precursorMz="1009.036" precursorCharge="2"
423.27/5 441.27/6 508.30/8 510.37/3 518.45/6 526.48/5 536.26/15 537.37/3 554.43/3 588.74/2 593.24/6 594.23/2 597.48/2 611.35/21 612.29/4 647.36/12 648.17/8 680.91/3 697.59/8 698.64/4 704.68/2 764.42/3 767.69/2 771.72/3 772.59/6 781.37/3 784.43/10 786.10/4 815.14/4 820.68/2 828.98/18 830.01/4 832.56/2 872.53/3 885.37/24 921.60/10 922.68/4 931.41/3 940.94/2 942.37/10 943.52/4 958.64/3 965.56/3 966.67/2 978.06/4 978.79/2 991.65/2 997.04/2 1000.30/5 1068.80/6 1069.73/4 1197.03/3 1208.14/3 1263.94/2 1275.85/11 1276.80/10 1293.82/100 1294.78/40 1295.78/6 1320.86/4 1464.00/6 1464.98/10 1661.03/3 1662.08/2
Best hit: (-17.03)-QLESIGIPQFHSPVGSPLK
Confidence: confident
Chemical formula: C93H145N23O27
Backbone bonds with an ion: 9 of 18
Source protein: Mitogen-activated protein kinase 6 (MAPK6, Q16659)
Location: 673-691
Organism: Homo sapiens
Observed mass: 2016.057 Da
Order not shown by the fragments: Q1-E3, P8-F10, P13-S16, P17-K19
Marked peaks:
- 423.27: b4-H2O
- 441.27: b4
- 526.48: a5
- 536.26: b5-H2O
- 554.43: b5
- 593.24: b6-H2O
- 611.35: b6
- 612.29: b6 iso1
- 647.36: y12++
- 697.59: y7
- 698.64: y7 iso1
- 784.43: y8
- 832.56: y16++
- 921.60: y9
- 922.68: y9 iso1
- 1000.30: prec-H2O++
- 1275.85: y12-H2O
- 1276.80: y12-H2O iso1
- 1293.82: y12
- 1294.78: y12 iso1
- 1320.86: b12
- 1464.00: y14
- 1661.03: b16
- 1662.08: b16 iso1

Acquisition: The sample material stems from Homo sapiens. Digestion was done with trypsin. The mass spectrometer used was LTQ Orbitrap Velos, with CID as the fragmentation method. The fragment scans are low resolution (about ±0.5 m/z).